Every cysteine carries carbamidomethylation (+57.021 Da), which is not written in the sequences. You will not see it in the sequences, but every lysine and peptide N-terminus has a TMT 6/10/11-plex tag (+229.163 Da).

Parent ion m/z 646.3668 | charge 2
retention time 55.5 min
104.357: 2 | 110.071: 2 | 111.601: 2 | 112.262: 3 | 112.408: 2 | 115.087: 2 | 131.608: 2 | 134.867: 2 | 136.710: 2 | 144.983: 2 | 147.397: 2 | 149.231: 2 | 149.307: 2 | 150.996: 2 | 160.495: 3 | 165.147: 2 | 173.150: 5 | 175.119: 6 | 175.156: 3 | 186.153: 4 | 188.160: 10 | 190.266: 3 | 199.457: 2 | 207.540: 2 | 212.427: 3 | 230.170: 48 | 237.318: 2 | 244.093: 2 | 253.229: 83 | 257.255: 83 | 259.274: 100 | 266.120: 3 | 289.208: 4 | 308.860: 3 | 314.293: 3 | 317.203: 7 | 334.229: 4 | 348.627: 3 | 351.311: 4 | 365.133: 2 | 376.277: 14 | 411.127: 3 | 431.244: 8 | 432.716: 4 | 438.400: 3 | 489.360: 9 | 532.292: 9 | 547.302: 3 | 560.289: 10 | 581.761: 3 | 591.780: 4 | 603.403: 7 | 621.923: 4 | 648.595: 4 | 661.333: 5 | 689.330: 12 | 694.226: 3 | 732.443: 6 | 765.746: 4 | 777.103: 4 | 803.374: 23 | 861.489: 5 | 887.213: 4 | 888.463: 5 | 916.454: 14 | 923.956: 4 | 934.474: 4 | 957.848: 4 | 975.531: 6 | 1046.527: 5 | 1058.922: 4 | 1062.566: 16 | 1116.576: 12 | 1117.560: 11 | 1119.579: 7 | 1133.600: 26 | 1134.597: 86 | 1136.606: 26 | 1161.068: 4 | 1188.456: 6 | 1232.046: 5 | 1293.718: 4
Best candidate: SNEENLK [99%]
Monoisotopic mass: 1290.7185 Da; Precursor error: +0.4 ppm; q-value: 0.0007; Source protein: General vesicular transport factor p115 (MGAL_10B080518, A0A8B6BYG9); Protein positions: 860-866; Species: Mytilus galloprovincialis; Observed mass: 1290.719 Da; Order taken from the database: none
Peak assignments:
- 230.170: intact tag
- 289.208: a1
- 317.203: b1
- 376.277: y1
- 431.244: b2
- 489.360: y2
- 532.292: a3
- 560.289: b3
- 603.403: y3
- 661.333: a4
- 689.330: b4
- 732.443: y4
- 803.374: b5
- 861.489: y5
- 888.463: a6
- 916.454: b6
- 975.531: y6

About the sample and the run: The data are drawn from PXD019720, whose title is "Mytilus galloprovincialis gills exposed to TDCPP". In terms of species, the sample is from Mytilus galloprovincialis. Sample conditions: run type: fraction series; material: gills; mixed conditions: control, solvent control (acetone) and TDCPP 10 µg/L at 7 and 28 days; extract: high pH reversed-phase peptide fraction; fraction: fraction 1. Digestion of the proteins employed trypsin. Instrument for these spectra: LTQ Orbitrap Elite.